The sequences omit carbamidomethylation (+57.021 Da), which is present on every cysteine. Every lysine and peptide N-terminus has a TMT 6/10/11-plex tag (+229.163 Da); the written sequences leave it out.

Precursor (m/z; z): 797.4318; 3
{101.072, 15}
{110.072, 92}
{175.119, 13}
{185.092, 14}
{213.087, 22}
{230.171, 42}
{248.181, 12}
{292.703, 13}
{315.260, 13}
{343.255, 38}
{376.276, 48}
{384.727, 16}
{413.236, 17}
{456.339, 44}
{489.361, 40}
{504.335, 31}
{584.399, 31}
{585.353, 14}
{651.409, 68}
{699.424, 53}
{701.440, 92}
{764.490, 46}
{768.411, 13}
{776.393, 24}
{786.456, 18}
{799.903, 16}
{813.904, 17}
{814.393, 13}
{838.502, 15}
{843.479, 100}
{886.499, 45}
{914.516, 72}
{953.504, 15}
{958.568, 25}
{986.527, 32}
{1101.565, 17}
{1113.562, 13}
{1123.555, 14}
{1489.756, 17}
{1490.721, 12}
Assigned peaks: 110.072 [immonium H], 651.409 [y3], 376.276 [y1], 764.490 [y4], 230.171 [cleaved tag], 504.335 [y2], 958.568 [y6], 813.904 [b12++], 1489.756 [b11], 1101.565 [b7], 101.072 [immonium Q], 585.353 [b3]
ID: VQQWDSQVTMGHLFQK
Probability: 99%
Lower-ranked matches: none
Elemental formula: C102[13C]8H170N26[15N]2O29S
Theoretical neutral mass: 2389.2618 Da
Precursor mass error: +4.9 ppm
Share of listed intensity explained: 34%
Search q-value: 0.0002
Source protein: Active breakpoint cluster region-related protein (Abr, A0A0G2JTR4)
Protein positions: 161-176
Protein's organism: Rattus norvegicus
Observed mass: 2389.274 Da
Probable co-eluting peptide: LLQDSGAPDGTLNIIHGQHEAVNFICDHPDIK [z=5] - 456.339 [b2], 489.361 [y2], 584.399 [b3], 699.424 [b4], 701.440 [y4], 786.456 [b5], 838.502 [y5], 843.479 [b6], 914.516 [b7], 1113.562 [y7]

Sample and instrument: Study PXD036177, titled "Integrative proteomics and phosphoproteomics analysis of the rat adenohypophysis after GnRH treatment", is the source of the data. This one is from Rattus norvegicus. The sample: material: adenohypophysis; multiplexed conditions: negative control and GnRH (gonadorelin) treated. The protease here was trypsin. Instrument and fragmentation method: Q Exactive HF, HCD.